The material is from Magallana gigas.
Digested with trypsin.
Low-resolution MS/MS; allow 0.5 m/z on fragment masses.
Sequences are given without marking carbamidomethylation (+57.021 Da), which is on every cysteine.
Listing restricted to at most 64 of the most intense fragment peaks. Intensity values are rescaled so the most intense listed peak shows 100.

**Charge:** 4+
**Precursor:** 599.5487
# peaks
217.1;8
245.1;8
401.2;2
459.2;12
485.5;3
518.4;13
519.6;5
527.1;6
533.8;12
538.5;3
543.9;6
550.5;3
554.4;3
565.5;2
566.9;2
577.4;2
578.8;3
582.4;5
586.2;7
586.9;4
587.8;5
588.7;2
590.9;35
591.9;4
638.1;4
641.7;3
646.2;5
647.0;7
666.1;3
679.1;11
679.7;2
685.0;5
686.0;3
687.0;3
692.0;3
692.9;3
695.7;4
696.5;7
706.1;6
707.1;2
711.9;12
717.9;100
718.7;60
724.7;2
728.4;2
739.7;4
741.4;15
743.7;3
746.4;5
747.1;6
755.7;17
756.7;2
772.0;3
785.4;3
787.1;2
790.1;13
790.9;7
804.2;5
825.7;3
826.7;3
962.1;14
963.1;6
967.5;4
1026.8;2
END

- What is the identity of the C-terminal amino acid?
  K (lysine).

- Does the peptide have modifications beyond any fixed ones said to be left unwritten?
  No.

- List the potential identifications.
  MIVEADSASTVQELVHQICHK (confidence 0.99)

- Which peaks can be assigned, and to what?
    217.1 a2
  245.1 b2
  646.2 y10++
  695.7 y11++
  717.9 y19+++
  755.7 y20+++
  790.1 y13++
  962.1 y17++

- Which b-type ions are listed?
  b2.